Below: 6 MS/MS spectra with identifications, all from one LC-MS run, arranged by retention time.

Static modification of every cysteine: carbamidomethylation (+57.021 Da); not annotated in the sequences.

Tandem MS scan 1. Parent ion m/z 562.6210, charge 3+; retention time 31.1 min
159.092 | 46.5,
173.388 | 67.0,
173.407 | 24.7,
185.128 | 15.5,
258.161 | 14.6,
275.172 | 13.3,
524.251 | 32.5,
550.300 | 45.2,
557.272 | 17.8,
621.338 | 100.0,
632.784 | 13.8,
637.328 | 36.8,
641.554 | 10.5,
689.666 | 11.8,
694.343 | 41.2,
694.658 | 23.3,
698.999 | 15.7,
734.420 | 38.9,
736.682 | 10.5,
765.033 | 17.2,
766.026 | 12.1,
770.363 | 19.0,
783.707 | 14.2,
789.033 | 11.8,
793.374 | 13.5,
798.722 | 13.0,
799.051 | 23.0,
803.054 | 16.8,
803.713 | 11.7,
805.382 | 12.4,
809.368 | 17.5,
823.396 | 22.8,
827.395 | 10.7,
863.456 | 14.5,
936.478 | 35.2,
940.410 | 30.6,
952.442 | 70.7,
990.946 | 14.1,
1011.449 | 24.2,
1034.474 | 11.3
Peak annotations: 185.128 IA internal | 275.172 y3 | 524.251 b5 | 550.300 y5 | 621.338 y6 | 637.328 b6 | 694.343 b7 | 734.420 y7 | 770.363 b15^2 | 805.382 b8-H2O | 823.396 b8 | 863.456 y8 | 952.442 b9
Candidate peptides:
1. TDHAVLGEEIAFQGAK (0.99)
Formula: C74H116N20O25; Monoisotopic mass: 1684.8420 Da; Intensity explained: 46%; Protein's organism: Ferrimicrobium acidiphilum

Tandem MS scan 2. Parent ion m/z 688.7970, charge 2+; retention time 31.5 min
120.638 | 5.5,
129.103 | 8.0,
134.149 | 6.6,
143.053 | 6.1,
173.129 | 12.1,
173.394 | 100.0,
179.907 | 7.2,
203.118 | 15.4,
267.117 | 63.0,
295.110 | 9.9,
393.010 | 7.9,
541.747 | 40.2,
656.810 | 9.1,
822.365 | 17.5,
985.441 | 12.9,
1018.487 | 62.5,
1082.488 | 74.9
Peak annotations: 267.117 a2 | 295.110 b2 | 541.747 y8^2 | 822.365 y6 | 985.441 y7 | 1018.487 y8-CH4SO | 1082.488 y8
Candidate peptides:
1. M(ox)FPYELEM(ox)ER (0.90)
Formula: C60H89N13O20S2; Monoisotopic mass: 1375.5788 Da; Intensity explained: 61%; Protein's organism: Ferrimicrobium acidiphilum

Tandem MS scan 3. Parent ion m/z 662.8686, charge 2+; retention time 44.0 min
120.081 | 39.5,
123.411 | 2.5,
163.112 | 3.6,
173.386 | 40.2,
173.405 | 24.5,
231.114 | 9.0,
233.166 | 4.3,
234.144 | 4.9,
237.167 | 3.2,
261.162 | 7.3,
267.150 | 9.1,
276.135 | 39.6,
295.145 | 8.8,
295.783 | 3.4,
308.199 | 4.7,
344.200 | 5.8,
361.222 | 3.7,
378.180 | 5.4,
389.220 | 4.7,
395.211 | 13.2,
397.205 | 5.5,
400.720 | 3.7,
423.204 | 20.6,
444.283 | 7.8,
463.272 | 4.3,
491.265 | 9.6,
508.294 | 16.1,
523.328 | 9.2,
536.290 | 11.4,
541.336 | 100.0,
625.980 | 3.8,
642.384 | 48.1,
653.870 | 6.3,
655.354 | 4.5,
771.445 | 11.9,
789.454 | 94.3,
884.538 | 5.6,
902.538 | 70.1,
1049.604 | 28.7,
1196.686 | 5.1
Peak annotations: 120.081 immonium F | 233.166 FL-CO internal | 234.144 y2 | 261.162 FL internal | 267.150 FF-CO internal | 276.135 b3 | 295.145 FF internal | 308.199 PPL internal | 395.211 a4 | 423.204 b4 | 444.283 y4 | 508.294 a5 | 523.328 y5-H2O | 536.290 b5 | 541.336 y5 | 642.384 y6 | 653.870 precursor-H2O^2 | 771.445 y7-H2O | 789.454 y7 | 902.538 y8 | 1049.604 y9 | 1196.686 y10
Candidate peptides:
1. GAFFLFTPPLSK (0.99)
Formula: C67H97N13O15; Monoisotopic mass: 1323.7227 Da; Intensity explained: 80%; Protein's organism: Ferrimicrobium acidiphilum

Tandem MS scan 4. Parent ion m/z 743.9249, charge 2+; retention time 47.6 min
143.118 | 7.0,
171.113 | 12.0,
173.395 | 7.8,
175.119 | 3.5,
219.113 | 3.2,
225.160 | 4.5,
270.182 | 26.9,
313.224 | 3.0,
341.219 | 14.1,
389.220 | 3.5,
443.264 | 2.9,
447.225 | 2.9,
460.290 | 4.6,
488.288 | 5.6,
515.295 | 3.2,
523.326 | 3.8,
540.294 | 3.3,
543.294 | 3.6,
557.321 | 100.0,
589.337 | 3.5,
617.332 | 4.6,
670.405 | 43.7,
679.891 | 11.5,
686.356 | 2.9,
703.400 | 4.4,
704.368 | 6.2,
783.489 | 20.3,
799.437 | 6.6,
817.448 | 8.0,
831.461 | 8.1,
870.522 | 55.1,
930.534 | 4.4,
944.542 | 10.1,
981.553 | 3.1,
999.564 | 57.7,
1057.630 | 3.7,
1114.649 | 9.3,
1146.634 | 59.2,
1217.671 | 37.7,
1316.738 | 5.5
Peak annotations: 143.118 a2 | 171.113 b2 | 175.119 y1 | 219.113 AF internal | 270.182 b3 | 313.224 a4 | 341.219 b4 | 447.225 VAFE internal | 460.290 a5 | 488.288 b5 | 540.294 y4-NH3 | 557.321 y4 | 589.337 a6 | 617.332 b6 | 670.405 y5 | 686.356 b7-H2O | 704.368 b7 | 783.489 y6 | 799.437 b8-H2O | 817.448 b8 | 870.522 y7 | 930.534 b9 | 981.553 y8-H2O | 999.564 y8 | 1146.634 y9 | 1217.671 y10 | 1316.738 y11
Candidate peptides:
1. GIVAFESLIPVWR (0.99)
Formula: C72H111N17O17; Monoisotopic mass: 1485.8344 Da; Intensity explained: 87%; Protein's organism: Ferrimicrobium acidiphilum
Likely co-fragmented peptide: AGPFGLLQSLADGIK (2+, m/z 743.92): 543.294 b6 | 703.400 y7 | 831.461 y8 | 944.542 y9 | 1057.630 y10 | 1114.649 y11

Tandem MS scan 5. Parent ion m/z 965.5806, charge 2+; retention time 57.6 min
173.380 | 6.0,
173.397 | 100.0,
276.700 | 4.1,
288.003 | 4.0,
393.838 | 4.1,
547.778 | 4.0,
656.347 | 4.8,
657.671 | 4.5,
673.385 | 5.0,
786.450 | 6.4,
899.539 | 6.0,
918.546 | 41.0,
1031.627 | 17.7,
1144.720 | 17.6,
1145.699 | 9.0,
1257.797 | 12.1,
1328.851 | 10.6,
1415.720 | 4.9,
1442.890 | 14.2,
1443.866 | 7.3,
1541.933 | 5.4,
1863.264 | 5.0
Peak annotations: 656.347 b7-NH3 | 786.450 b8 | 899.539 b9 | 918.546 y8 | 1031.627 y9 | 1144.720 y10 | 1257.797 y11 | 1328.851 y12 | 1442.890 y13 | 1541.933 y14
Candidate peptides:
1. AGFIVNALLIPYLLSAVR (0.90)
Formula: C93H152N22O22; Monoisotopic mass: 1929.1452 Da; Intensity explained: 46%; Protein's organism: Ferrimicrobium acidiphilum

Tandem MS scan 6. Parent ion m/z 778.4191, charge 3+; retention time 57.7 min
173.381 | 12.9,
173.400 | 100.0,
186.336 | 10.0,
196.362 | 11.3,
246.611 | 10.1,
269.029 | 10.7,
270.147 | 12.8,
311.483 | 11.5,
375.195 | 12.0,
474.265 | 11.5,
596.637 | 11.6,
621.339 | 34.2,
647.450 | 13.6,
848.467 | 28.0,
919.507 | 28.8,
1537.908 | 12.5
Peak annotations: 270.147 b3-H2O | 375.195 y3 | 474.265 y4 | 621.339 y5 | 848.467 y7 | 919.507 y8
Candidate peptides:
1. SSLPFPSLELETLANLFVEAR (0.90)
Formula: C107H169N25O33; Monoisotopic mass: 2332.2315 Da; Intensity explained: 38%; Protein's organism: Ferrimicrobium acidiphilum

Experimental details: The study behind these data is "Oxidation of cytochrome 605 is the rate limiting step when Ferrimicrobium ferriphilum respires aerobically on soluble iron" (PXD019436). In terms of species, the sample is from Ferrimicrobium acidiphilum DSM 19497. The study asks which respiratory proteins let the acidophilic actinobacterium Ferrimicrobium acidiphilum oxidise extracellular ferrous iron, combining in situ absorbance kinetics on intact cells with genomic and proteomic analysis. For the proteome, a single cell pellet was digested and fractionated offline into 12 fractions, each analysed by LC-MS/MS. Recorded for this sample: run type: fraction series; strain: DSM 19497; material: cells; fraction: basic reverse phase fraction 06. The sample was digested using trypsin. How were the spectra acquired? On Orbitrap Fusion, using HCD.